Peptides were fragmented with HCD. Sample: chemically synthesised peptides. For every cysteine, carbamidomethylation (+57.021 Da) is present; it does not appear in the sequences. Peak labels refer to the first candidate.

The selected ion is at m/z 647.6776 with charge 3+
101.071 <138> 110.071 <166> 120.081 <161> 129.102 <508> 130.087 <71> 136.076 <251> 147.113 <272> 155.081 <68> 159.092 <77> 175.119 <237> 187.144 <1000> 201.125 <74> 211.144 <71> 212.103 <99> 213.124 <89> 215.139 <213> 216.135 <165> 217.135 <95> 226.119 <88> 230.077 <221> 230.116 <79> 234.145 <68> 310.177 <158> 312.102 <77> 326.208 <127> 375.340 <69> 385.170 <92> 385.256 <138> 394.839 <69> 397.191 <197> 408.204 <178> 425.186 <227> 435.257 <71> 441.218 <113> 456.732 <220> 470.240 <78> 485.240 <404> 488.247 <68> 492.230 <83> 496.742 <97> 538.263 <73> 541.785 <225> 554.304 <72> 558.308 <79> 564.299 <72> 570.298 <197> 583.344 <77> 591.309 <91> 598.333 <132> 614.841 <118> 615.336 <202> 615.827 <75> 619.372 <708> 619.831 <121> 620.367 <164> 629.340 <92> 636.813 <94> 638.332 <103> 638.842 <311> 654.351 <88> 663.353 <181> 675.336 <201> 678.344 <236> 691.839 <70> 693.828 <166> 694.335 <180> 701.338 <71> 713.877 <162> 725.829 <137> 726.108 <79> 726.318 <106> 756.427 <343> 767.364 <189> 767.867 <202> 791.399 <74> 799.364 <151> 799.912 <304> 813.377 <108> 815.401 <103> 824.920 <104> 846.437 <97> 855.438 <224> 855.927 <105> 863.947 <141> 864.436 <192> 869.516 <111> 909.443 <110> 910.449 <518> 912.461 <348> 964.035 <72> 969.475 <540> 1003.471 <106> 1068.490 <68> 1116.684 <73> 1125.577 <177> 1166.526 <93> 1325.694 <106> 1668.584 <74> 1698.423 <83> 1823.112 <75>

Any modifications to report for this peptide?
No, none.

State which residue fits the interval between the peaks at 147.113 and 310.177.
The distance between the peaks is 163.064, which fits the residue mass of tyrosine (Y), 163.063.

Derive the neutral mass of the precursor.
From (m/z − 1.00728) × 3 we get 1940.011 Da.

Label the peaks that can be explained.
147.113,y(1)
310.177,y(2)
441.218,y(3)
554.304,y(4)
910.449,y(7)
1125.577,y(9)
619.831,y(10)++
1325.694,y(11)
663.353,y(11)++
713.877,y(12)++
799.912,y(14)++
863.947,y(15)++
215.139,b(2)
129.102,y(1)-H2O
130.087,y(1)-NH3
654.351,y(11)-H2O++
791.399,y(14)-NH3++
855.438,y(15)-NH3++
187.144,a(2)
470.240,int(PQMI)
101.071,immonium Q
136.076,immonium Y

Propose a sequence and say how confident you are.
TLQTATSLSKPQMIMYK
Confidence: very high

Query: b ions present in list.
b2.

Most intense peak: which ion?
The ion a(2) accounts for m/z 187.144: the first 2 residues (TL), charge 1+, minus CO.

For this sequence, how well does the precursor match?
The mass error is -0.1 ppm, as the calculated m/z is 647.6776.